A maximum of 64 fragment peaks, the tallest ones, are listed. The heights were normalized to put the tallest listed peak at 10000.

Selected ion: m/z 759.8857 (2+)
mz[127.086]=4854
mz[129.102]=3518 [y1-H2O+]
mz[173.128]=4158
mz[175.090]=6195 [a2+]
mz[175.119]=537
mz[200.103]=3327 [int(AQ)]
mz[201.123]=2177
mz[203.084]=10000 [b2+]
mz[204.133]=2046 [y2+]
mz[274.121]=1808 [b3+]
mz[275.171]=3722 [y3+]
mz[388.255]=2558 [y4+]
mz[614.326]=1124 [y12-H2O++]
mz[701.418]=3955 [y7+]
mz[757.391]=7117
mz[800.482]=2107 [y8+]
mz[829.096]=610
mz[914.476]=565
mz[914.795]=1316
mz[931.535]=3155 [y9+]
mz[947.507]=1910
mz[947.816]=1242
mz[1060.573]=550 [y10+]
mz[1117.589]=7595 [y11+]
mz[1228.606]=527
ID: AMAQGEMVAEIIAGK (moderate); else AMAQGEMVAELIAGK (very weak)

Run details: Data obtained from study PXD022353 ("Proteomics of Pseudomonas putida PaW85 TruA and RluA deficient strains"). The sample was prepared from Pseudomonas putida KT2440. The digesting enzyme was trypsin. The spectra were recorded on LTQ Orbitrap XL.